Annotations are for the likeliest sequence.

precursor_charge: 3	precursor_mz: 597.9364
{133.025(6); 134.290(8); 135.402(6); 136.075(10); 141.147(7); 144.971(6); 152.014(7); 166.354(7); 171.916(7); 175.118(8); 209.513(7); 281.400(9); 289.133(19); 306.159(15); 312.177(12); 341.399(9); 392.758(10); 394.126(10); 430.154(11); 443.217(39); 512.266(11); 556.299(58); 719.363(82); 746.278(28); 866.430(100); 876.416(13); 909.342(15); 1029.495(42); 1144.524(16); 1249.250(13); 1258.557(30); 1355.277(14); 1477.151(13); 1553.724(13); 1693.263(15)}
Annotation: y1 = 175.118, y2 = 312.177, y3 = 443.217, y4 = 556.299, y5 = 719.363, y6 = 866.430, y7 = 1029.495, y8 = 1144.524, y9 = 1258.557, b6-NH3 = 746.278, b7-NH3 = 909.342, a2 = 306.159, int(AEND) = 430.154, immonium Y = 136.075
Top hit: WFAENDYFYIMHR, confident
Modified residues: none; Molecular formula: C86H110N20O21S; Calculated monoisotopic mass: 1790.7875 Da; Precursor mass error: -0.1 ppm; Matched intensity: 69%; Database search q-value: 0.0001; Order not shown by the fragments: W1-E4

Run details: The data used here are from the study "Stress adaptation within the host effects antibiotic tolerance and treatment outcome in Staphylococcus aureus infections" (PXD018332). organism=Staphylococcus aureus. Experimental condition: extract: insoluble protein fraction, trypsin digest. The proteins underwent trypsin digestion. What were the spectra measured on? Q Exactive.